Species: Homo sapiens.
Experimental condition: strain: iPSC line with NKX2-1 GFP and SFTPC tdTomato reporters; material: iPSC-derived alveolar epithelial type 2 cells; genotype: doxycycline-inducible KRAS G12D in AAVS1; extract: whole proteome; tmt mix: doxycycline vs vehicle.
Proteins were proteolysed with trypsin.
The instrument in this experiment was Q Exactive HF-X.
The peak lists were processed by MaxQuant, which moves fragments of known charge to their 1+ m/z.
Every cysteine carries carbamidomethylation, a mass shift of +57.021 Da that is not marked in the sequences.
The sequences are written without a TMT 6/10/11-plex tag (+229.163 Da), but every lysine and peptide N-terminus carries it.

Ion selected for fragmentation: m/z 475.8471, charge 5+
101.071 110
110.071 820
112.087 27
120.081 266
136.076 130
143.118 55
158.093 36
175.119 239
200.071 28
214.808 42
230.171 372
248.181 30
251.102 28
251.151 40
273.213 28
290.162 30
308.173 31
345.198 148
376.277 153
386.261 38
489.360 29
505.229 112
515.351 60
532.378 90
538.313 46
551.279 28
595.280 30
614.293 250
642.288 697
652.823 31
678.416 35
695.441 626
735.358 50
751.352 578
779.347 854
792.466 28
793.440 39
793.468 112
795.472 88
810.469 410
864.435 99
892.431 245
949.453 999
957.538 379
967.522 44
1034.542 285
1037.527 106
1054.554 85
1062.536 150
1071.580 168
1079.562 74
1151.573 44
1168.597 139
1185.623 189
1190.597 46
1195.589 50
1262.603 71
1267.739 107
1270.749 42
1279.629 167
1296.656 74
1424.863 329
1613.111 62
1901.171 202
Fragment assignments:
175.119 y1
532.378 y2
695.441 y3
810.469 y4
957.538 y5
1071.580 y6
1185.623 y7
345.198 b1
505.229 b2
642.288 b3
779.347 b4
892.431 b5
949.453 b6
1062.536 b7
1190.597 b8
652.823 b9(2+)
158.093 y1-17
515.351 y2-17
678.416 y3-17
793.440 y4-17
1054.554 y6-17
1168.597 y7-17
1296.656 y8-17
614.293 a3
751.352 a4
864.435 a5
1034.542 a7
251.151 internal HL
308.173 internal HLG
101.071 Q immonium
110.071 H immonium
112.087 R-17 immonium
120.081 F immonium
136.076 Y immonium
230.171 cleaved tag
Top candidate: DCHHLGIQNNFDYKR (prob. 99%)
Share of listed intensity explained: 81%
Bond coverage: 14 of 14
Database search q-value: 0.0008
From protein: Deoxynucleoside triphosphate triphosphohydrolase SAMHD1 (SAMHD1, Q9Y3Z3)
Protein's organism: Homo sapiens
Precursor neutral mass: 2374.199 Da